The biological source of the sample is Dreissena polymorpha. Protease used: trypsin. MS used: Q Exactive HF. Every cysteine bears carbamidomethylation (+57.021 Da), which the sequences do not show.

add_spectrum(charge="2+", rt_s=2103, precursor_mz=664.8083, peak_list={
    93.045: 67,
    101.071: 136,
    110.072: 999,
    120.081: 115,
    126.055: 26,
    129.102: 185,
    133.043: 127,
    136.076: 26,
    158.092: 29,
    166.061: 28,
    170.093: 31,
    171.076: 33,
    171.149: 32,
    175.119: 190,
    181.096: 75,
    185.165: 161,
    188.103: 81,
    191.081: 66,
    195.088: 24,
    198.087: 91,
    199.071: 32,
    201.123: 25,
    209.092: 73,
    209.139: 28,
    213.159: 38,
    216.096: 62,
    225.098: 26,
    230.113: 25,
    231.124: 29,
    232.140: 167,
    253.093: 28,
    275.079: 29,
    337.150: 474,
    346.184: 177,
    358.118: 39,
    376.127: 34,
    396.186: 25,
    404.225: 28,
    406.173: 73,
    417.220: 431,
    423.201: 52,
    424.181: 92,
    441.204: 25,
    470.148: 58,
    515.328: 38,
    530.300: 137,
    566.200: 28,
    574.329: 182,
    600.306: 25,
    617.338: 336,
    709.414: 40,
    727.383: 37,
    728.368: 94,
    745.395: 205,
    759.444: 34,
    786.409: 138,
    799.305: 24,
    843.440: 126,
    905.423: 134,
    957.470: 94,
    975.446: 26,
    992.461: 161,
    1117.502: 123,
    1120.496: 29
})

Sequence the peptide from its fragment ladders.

The neutral mass of the precursor (m/z 664.8083, 2+) is 1327.602 Da.

The y series is read from the C-terminus and starts from water plus a proton (19.018):
y1 175.119: +156.101 = R
y2 232.140: +57.021 = G
y3 346.184: +114.044 = N
y4 417.220: +71.036 = A
y5 530.300: +113.080 = L/I
y6 617.338: +87.038 = S
y7 745.395: +128.057 = Q
y8 905.423: +160.028 = C(+57.02)
y9 992.461: +87.038 = S
From the last y ion up to MH+: 336.15 = an unread stretch

Reading the b ions from the N-terminus, with a proton (1.007) as the start:
b2 209.092: +208.085 = a gap, perhaps A + H
b3 337.150: +128.058 = Q
b4 424.181: +87.031 = S
b 799.305: +375.124 = an unread stretch

Together the steps give [208.085]QSCQSLANGR, with each open stretch written as its mass. Mass does not tell L from I, so L stands for either.

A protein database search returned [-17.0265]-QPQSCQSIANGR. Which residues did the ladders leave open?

208.085 = [-17.0265]-QP (calculated 208.085)
The whole peptide comes to 1327.594 Da, against 1327.602 measured.

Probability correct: 0.90
Peak annotations: imm. Q = 101.071, imm. C(cam) = 133.043, y1-NH3 = 158.092, y1 = 175.119, a2 = 181.096, int QS-CO = 188.103, b2-H2O = 191.081, int QS-H2O = 198.087, int SI = 201.123, b2 = 209.092, int QS = 216.096, y2 = 232.140, b3 = 337.150, y3 = 346.184, int QSC-H2O = 358.118, int QSC = 376.127, a4 = 396.186, b4-H2O = 406.173, y4 = 417.220, b4 = 424.181, y5 = 530.300, b5-H2O = 566.200, y6-NH3 = 600.306, y6 = 617.338, y7-H2O = 727.383, y7-NH3 = 728.368, y7 = 745.395, b7 = 799.305, y8 = 905.423, y9 = 992.461